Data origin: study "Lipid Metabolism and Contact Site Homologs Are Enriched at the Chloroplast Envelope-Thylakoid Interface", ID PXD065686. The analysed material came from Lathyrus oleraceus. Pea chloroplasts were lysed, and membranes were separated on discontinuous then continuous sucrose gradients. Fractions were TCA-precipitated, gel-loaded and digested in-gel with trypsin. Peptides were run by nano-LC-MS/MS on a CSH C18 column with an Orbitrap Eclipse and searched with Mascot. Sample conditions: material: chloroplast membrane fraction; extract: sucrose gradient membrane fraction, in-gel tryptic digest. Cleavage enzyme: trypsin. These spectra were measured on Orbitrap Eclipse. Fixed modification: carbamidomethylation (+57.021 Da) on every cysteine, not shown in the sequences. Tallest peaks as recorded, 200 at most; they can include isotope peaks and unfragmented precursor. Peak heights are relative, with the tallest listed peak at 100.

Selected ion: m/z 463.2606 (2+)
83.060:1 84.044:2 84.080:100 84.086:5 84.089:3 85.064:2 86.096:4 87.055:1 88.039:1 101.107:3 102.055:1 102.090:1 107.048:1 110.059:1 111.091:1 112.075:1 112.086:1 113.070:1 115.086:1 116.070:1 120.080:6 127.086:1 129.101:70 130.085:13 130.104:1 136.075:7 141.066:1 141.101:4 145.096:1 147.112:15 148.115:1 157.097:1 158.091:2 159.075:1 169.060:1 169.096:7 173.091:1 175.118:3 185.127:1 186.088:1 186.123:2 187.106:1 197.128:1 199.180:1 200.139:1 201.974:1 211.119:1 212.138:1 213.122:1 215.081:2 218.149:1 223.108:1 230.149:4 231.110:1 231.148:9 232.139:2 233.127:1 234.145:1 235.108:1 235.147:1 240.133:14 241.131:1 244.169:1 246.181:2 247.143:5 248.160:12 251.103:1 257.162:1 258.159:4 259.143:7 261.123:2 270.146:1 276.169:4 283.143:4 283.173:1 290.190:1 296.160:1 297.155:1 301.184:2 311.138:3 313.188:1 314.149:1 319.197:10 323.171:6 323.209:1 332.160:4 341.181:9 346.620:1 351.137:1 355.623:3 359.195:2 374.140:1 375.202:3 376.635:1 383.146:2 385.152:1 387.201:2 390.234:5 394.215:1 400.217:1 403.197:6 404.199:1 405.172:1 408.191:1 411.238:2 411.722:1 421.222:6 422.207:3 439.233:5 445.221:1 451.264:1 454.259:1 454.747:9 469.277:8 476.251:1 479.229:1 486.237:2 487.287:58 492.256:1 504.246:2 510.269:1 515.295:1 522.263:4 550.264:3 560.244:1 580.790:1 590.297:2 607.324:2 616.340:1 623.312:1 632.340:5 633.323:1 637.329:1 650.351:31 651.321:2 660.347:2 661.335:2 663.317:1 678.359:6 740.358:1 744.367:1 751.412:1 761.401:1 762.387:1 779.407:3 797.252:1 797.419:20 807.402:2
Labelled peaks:
imm K-NH3 84.08
a1 101.11
imm F 120.08
y1-H2O 129.10
y1-NH3 130.09
y1-H2O M+1 130.10
imm Y 136.08
int(PA-CO) 141.10
int(AT-CO) 145.10
y1 147.11
y1 M+1 148.12
int(PA) 169.10
int(AT) 173.09
y4-NH3++ 187.11
y2-H2O 230.15
int(YP-CO) 233.13
int(PAA) 240.13
y2 248.16
b2-H2O 258.16
b2-NH3 259.14
int(YP) 261.12
b2 276.17
int(FY-CO) 283.14
y3-H2O 301.18
int(FY) 311.14
y3 319.20
int(YPA) 332.16
int(PAAT) 341.18
y4 390.23
int(YPAA) 403.20
int(YPAA) M+1 404.20
int(FYP) 408.19
a3 411.24
b3-H2O 421.22
b3-NH3 422.21
b3 439.23
precursor-H2O++ 454.26
precursor-NH3++ 454.75
y5-H2O 469.28
int(FYPA) 479.23
y5 487.29
b5-NH3 590.30
b5 607.32
y6-H2O 632.34
y6-NH3 633.32
y6 650.35
b6-H2O 660.35
b6-NH3 661.34
b6 678.36
a7 751.41
b7-H2O 761.40
b7-NH3 762.39
b7 779.41
y7 797.42
Interpretation: KFYPAATK
Probability: 99%
Calculated mass: 924.5069 Da
Error: -0.3 ppm
Share of listed intensity explained: 79%
Bond coverage: 7 of 7
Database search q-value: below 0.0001
From protein: Tetratricopeptide repeat domain-containing protein pyg7 (KIW84_065046, A0A9D5A6Y0)
Location: 203-210
Protein's organism: Pisum sativum
Residues whose order the peaks leave open: none